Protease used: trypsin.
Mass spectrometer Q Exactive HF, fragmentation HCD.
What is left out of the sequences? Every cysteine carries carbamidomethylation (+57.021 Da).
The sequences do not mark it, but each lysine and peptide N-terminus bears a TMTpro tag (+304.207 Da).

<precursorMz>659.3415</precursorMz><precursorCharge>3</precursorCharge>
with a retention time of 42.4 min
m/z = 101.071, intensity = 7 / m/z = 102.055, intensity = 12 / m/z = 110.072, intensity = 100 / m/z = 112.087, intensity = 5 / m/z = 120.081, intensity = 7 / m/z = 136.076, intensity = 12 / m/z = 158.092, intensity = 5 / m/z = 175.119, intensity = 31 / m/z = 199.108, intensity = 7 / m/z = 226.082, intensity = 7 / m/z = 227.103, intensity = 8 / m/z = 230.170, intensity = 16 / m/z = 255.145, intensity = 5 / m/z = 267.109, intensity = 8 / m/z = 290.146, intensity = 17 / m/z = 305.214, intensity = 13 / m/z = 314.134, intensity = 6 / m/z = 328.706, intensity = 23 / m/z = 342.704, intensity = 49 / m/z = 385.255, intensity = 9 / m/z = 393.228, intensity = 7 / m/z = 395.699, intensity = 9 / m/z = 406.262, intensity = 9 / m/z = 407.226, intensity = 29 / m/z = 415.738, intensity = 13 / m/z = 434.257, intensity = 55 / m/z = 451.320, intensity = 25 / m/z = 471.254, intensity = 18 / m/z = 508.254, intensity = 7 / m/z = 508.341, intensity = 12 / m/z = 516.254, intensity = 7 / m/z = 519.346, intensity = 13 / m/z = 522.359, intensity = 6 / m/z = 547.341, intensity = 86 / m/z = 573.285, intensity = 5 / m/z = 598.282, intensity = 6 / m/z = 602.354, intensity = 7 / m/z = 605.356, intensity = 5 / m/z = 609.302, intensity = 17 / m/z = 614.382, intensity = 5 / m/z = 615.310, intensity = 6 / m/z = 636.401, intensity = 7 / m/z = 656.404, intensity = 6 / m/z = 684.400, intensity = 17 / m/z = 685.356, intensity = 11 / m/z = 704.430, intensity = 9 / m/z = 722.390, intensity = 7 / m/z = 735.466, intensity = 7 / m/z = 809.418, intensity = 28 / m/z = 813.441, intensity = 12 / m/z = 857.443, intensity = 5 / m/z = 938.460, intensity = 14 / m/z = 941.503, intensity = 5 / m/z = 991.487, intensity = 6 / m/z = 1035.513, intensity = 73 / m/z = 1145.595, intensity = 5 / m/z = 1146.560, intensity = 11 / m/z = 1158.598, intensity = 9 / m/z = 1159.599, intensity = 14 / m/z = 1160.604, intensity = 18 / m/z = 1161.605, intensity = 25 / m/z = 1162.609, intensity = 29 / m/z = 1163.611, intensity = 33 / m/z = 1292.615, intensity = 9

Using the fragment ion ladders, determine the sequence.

The precursor at m/z 659.3415, charge 3+, has a neutral mass of 1975.003 Da.

y fragments, read from the C-terminus, starting with one water and one proton (19.018):
y1 175.119: +156.101 = R
y ion 508.254: +333.135 = a gap that could be F + W
y ion 609.302: +101.048 = T
y ion 722.390: +113.088 = L/I
y ion 809.418: +87.028 = S
y ion 938.460: +129.042 = E
y ion 1035.513: +97.053 = P
y ion 1292.615: +257.102 = a gap that could be A + W, or C(+57.02) + P, or E + Q
Whole peptide (MH+) minus the last y ion: 683.39 = a gap, left open

Stepping through the b ions from the N-terminus, beginning from a proton (1.007):
b1 434.257: +433.250 = E with the terminal +304.21
b2 547.341: +113.084 = L/I
b3 684.400: +137.059 = H
b4 813.441: +129.041 = E
b5 941.503: +128.062 = Q

Partial sequence: ELHEQPESLT[gap 333.135]R. Any L could be I.

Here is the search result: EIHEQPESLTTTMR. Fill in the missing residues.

TTM weighs 333.136, for the gap of 333.135.
Peptide mass: 1975.001 Da (calculated).

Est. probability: 99%
Annotated peaks: y(1) at 175.12; y(4) at 508.25; y(5) at 609.30; y(6) at 722.39; y(7) at 809.42; y(8) at 938.46; y(9) at 1035.51; y(11) at 1292.62; b(1) at 434.26; b(2) at 547.34; b(3) at 684.40; b(3)^2 at 342.70; b(4) at 813.44; b(4)^2 at 407.23; b(5) at 941.50; b(5)^2 at 471.25; y(1)-NH3 at 158.09; y(10)-H2O^2 at 573.29; a(1) at 406.26; a(2) at 519.35; a(3) at 656.40; int PE-CO at 199.11; int PE at 227.10; int HE at 267.11; int PES at 314.13; imm. Q at 101.07; imm. E at 102.06; imm. H at 110.07; imm. R-NH3 at 112.09; intact tag at 305.21